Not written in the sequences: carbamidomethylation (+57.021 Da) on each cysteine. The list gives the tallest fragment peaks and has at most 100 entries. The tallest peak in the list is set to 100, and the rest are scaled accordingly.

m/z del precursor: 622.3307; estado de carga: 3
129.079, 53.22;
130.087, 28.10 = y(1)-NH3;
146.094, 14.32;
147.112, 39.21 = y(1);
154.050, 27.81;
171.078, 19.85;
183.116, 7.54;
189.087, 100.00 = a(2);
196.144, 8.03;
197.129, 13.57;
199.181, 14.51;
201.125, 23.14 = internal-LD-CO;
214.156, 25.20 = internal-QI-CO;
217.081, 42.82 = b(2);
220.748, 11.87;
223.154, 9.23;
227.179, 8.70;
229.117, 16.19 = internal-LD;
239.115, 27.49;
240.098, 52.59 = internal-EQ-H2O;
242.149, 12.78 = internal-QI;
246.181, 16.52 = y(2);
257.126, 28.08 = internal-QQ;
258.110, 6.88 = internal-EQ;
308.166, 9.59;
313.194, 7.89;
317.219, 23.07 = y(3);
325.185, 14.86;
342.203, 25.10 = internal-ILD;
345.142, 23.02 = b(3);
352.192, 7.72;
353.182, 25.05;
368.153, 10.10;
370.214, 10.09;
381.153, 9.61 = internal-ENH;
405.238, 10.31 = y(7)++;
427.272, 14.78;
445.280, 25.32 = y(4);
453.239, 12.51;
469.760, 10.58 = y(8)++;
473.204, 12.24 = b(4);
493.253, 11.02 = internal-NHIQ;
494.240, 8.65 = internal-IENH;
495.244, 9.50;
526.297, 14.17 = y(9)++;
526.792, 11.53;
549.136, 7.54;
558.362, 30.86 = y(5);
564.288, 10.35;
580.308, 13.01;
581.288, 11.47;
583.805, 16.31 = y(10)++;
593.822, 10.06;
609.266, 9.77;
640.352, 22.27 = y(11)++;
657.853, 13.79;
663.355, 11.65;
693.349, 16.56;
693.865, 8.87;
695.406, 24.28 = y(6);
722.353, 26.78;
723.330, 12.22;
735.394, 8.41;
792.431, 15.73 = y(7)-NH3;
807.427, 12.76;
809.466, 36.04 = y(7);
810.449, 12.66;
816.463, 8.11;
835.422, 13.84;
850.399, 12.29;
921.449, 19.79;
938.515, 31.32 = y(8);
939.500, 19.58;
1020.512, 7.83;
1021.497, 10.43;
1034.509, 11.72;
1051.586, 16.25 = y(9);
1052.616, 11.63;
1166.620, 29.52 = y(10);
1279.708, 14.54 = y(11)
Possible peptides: {"SEQQILDIENHIQAVK": 0.99}
Molecular formula: C80H133N23O28
Theoretical neutral mass: 1863.9690 Da
Precursor mass error: +0.7 ppm
Bonds covered: 14 of 15
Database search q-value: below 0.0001
From protein: Acetate kinase (ackA, Q04IC8)
Stretches of unproven order: S1-E2

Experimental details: The study's record names Streptococcus pneumoniae TIGR4 and Streptococcus pneumoniae D39. Conditions of this sample: strain: D39; genotype: wild type; material: cell lysate; extract: size-exclusion fractions 4-5, >10 kDa, SDS-PAGE band. Protease used: trypsin. Instrument of acquisition: Q Exactive HF.